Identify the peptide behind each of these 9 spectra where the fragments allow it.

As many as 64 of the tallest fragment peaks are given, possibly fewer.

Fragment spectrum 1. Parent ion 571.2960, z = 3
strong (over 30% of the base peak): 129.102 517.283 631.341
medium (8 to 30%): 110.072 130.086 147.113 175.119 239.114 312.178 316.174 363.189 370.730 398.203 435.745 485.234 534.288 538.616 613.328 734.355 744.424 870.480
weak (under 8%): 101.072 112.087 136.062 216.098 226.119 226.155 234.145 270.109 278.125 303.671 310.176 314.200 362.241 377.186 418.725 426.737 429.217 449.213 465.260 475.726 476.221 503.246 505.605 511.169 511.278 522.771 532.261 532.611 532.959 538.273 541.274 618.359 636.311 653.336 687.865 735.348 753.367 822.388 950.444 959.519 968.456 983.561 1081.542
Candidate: KRS(ph)STLSQLPGDKSK (prob. 45%); else KRSS(ph)TLSQLPGDKSK (prob. 45%); else KRSST(ph)LSQLPGDKSK (prob. 10%)
Positional isomers that this scan does not fully resolve.
Source protein: C-Jun-amino-terminal kinase-interacting protein 4 (SPAG9, O60271)
Matched peaks (first sequence):
y1: 147.113
y2: 234.145
y3: 362.241
y5: 534.288
y6: 631.341
y6++: 316.174
y7: 744.424
y9: 959.519
b6: 753.367
b6++: 377.186
b8: 968.456
b9: 1081.542
b9++: 541.274
y1-H2O: 129.102
y1-NH3: 130.086
y6-H2O: 613.328
b6-H2O: 735.348
b7-H2O: 822.388
b8-H3PO4: 870.480
b8-H2O: 950.444
b8-H3PO4++: 435.745
b8-H2O++: 475.726
b8-NH3++: 476.221
b9-H3PO4: 983.561
int SQ: 216.098
int PGD: 270.109
int PGDK: 398.203
int PGDKS: 485.234
imm. Q: 101.072
imm. R-NH3: 112.087

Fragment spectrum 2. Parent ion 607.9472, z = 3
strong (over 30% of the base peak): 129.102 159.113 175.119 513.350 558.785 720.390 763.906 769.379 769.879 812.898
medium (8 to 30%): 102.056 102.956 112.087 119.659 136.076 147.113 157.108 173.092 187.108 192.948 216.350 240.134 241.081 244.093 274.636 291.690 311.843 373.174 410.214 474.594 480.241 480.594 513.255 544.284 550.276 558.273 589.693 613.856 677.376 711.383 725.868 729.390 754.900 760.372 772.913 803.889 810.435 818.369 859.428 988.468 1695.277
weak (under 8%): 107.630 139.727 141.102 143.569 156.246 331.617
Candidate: no confident match

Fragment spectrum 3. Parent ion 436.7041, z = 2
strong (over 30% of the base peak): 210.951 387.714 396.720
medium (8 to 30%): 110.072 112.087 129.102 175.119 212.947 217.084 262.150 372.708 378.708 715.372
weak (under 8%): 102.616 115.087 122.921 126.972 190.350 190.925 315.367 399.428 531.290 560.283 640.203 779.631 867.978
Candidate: not identified

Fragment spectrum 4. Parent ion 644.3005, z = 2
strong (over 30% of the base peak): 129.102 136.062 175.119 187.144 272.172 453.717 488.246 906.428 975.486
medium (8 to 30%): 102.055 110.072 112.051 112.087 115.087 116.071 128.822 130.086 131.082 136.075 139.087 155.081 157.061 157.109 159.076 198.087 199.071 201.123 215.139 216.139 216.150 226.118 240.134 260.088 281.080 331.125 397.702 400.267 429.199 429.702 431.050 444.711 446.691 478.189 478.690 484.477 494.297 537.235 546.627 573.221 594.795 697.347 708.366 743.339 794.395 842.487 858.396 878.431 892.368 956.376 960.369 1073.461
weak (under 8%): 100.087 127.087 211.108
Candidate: unidentified

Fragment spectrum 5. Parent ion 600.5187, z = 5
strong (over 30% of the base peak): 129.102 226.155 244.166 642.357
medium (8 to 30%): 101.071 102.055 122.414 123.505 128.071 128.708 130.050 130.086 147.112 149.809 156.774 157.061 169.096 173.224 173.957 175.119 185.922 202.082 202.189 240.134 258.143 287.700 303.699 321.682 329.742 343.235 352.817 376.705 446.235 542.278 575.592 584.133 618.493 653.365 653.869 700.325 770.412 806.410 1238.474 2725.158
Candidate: unassigned

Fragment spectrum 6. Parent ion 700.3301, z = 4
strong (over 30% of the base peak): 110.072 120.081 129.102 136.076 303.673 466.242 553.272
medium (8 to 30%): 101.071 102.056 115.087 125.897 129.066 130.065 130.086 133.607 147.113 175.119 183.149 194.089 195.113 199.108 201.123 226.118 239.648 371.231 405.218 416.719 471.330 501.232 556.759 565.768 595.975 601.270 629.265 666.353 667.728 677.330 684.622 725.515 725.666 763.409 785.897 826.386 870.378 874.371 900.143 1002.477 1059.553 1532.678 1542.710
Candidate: unknown

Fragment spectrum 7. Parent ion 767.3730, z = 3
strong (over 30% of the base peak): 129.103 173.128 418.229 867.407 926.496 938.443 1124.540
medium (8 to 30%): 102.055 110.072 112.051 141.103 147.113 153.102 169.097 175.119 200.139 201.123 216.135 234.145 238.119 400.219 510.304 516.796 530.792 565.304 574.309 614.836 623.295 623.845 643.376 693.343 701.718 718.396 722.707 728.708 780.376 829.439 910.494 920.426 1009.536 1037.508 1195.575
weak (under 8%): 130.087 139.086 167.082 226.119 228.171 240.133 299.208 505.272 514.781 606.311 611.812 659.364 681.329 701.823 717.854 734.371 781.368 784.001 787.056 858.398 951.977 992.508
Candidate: SLKKDAPTS(ph)PASVASSSSTPSSK (prob. 85%); else SLKKDAPT(ph)SPASVASSSSTPSSK (prob. 10%)
Positional isomers that this scan does not fully resolve.
Share of listed intensity explained: 59%
Source protein: Transducin-like enhancer protein 3 (TLE3, Q04726)
Order not shown by the fragments: S1-L2, K3-A6, P7-P10, S18-T19, P20-S21
Matched peaks (first sequence):
y1: 147.113
y2: 234.145
y4: 418.229
y6: 606.311
y7: 693.343
y8: 780.376
y9: 867.407
y10: 938.443
y11: 1037.508
y12: 1124.540
y13: 1195.575
b2: 201.123
b6: 643.376
y1-H2O: 129.103
y1-NH3: 130.087
y2-H2O: 216.135
y4-H2O: 400.219
y10-H2O: 920.426
y15-H3PO4++: 681.329
b9-H3PO4: 910.494
b12-H2O++: 623.295
a2: 173.128
int AP-CO: 141.103
int AP: 169.097
y8 13C: 781.368

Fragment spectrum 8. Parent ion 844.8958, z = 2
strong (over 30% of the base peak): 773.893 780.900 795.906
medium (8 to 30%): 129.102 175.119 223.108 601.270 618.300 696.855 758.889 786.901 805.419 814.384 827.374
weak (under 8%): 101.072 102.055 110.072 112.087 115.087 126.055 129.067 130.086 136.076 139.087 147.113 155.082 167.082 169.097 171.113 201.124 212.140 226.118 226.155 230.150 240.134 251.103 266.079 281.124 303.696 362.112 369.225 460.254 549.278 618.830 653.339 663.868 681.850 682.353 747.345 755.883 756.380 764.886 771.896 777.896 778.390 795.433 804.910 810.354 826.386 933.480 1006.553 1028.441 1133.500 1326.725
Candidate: unknown

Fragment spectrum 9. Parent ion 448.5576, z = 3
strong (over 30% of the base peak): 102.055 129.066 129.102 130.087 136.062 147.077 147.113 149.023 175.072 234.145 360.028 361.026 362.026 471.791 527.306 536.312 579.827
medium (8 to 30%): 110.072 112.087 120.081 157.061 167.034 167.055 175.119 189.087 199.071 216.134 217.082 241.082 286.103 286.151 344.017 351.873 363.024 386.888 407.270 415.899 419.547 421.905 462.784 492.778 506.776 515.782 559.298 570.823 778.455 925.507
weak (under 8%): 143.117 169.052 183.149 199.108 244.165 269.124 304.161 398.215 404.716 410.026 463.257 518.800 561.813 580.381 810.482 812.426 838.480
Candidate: SSEEKRLS(ph)ISK (prob. 95%); else SSEEKRLSIS(ph)K (prob. 5%)
Positional isomers that this scan does not fully resolve.
Share of listed intensity explained: 46%
Source protein: Arf-GAP with coiled-coil, ANK repeat and PH domain-containing protein 2 (ACAP2, Q15057)
Order not shown by the fragments: E3-I9
Matched peaks (first sequence):
y1: 147.113
y2: 234.145
y10+++: 419.547
b2: 175.072
y1-H2O: 129.102
y1-NH3: 130.087
y2-H2O: 216.134
y7-H3PO4++: 407.270
y8-H3PO4++: 471.791
y9-H3PO4++: 536.312
y10-H3PO4++: 579.827
b2-H2O: 157.061
b3-H2O: 286.103
b7-H2O: 812.426
b9-H3PO4++: 506.776
a2: 147.077
prec-H3PO4+++: 415.899
imm. E: 102.055
imm. R-NH3: 112.087

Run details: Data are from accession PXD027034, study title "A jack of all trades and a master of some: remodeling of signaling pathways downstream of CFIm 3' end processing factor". Species sampled: Homo sapiens. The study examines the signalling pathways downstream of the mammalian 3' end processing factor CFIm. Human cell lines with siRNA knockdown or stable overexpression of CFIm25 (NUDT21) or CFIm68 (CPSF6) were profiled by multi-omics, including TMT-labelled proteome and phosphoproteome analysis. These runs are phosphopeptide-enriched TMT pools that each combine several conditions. Instrument for these spectra: Q Exactive HF.